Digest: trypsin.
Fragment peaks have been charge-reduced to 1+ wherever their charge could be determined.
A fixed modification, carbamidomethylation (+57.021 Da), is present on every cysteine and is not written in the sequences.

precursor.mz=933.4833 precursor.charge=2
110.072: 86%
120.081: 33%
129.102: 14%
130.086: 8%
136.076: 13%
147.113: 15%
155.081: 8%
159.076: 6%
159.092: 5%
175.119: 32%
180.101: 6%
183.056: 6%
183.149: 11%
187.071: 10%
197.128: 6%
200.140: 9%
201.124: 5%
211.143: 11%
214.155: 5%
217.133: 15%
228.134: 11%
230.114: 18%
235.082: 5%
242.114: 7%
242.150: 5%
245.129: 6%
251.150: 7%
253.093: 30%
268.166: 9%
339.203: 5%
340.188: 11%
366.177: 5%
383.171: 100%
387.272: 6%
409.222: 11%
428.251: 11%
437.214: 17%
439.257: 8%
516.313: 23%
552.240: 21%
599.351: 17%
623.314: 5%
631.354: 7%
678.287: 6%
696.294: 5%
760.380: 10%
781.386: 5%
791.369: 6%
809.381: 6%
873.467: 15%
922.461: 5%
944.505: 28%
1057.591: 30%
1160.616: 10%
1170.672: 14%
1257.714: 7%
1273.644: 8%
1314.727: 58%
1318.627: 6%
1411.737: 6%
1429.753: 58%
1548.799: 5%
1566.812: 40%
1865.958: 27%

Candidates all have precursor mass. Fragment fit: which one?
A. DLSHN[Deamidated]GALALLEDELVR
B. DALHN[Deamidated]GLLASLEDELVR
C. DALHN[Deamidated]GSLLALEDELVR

DALHN[Deamidated]GSLLALEDELVR, option C.

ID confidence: 99%
Peak assignments: 110.072 [imm(H)] | 1314.727 [y12] | 1429.753 [y13] | 1566.812 [y14] | 175.119 [y1] | 1057.591 [y9] | 253.093 [internal-HN[Deamidated]] | 944.505 [y8] | 1865.958 [prec] | 516.313 [y4] | 552.240 [b5] | 437.214 [b4] | 873.467 [y7] | 1170.672 [y10] | 409.222 [a4] | 187.071 [b2] | 760.380 [y6] | 251.150 [internal-LH] | 1257.714 [y11] | 791.369 [b8-H2O] | 678.287 [b7-H2O] | 387.272 [y3] | 159.076 [a2] | 1411.737 [y13-H2O] | 809.381 [b8] | 696.294 [b7] | 201.124 [internal-SL] | 366.177 [internal-LHN[Deamidated]] | 1548.799 [y14-H2O] | 781.386 [a8] | 922.461 [b9]